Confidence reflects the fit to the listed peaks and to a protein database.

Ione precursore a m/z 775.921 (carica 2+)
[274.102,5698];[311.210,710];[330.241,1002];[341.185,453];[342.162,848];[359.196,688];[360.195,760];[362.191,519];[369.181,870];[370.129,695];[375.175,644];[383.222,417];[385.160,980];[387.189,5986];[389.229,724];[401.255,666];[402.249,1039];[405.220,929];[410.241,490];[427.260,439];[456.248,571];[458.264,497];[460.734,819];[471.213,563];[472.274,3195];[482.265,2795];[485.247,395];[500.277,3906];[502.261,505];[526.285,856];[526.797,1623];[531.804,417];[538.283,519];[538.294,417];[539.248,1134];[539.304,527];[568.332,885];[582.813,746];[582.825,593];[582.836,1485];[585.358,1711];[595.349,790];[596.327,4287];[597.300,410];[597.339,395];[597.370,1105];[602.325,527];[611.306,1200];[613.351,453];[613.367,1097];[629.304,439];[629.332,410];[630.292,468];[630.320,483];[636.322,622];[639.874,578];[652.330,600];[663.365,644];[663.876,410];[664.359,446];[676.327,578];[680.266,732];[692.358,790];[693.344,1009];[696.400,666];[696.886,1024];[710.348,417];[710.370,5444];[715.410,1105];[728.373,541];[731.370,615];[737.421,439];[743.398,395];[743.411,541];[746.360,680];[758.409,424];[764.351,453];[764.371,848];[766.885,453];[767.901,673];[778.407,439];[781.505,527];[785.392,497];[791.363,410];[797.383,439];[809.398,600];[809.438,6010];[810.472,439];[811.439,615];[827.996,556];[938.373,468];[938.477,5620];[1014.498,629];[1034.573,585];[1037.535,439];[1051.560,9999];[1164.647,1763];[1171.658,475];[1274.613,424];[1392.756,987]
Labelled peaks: y9 1051.560; y7 809.438; b4 387.189; b3 274.102; y8 938.477; y6 710.370; y5 596.327; b5 500.277; a5 472.274; b5-H2O 482.265; y10 1164.647; a6 585.358; y3 402.249; y12^2 696.886; y6-NH3 693.344; y12 1392.756; y7^2 405.220; b4-H2O 369.181; y9^2 526.285; y8-H2O^2 460.734; b6-H2O 595.349; y10^2 582.825; internal LEVN 456.248; y4 539.304; b6 613.351
Suggested sequence: TGDLILEVNGHNLR
Probability correct: 99%
Alternative assignments: none in contention
PTMs: none | Share of listed intensity explained: 59% | Precursor neutral mass: 1549.827 Da

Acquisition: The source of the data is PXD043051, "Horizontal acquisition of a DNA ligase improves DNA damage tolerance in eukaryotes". The sample was taken from Adineta vaga. The sample: material: whole animal soluble protein extract. Proteins were subjected to digestion with trypsin. Analysis was carried out on timsTOF Pro.